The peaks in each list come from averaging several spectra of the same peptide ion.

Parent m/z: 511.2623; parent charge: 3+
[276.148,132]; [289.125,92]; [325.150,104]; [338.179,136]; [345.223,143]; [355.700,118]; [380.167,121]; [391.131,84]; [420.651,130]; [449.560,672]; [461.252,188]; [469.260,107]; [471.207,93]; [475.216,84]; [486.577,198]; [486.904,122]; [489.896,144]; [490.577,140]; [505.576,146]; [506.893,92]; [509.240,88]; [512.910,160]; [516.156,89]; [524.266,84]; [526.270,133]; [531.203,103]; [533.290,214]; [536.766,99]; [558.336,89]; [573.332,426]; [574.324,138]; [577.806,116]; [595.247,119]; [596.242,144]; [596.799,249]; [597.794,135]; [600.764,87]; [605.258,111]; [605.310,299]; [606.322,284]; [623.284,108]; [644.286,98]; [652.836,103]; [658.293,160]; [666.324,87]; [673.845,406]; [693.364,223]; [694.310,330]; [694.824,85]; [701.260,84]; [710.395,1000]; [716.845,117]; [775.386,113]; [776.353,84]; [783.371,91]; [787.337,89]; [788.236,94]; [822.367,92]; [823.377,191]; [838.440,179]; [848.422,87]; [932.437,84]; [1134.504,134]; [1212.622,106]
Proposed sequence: GQHGSQVQHIDGIR
Match confidence: firm
Next best: -
PTMs: none
Formula: C63H102N24O21
Order taken from the database: G1-Q2, G12-R14
Annotation: b6-H2O^2 (289.125); y3 (345.223); y6^2 (355.700); b4 (380.167); y12^3 (449.560); y8^2 (469.260); b9-H2O^2 (471.207); parent-NH3^3 (505.576); y9^2 (533.290); b10^2 (536.766); y5 (573.332); b6 (595.247); y11-NH3^2 (596.799); y11^2 (605.310); a7 (666.324); y12^2 (673.845); y6-NH3 (693.364); b7 (694.310); y6 (710.395); b8 (822.367); y7 (838.440)

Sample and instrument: The specimen is from Zea mays. Acquired with CID fragmentation.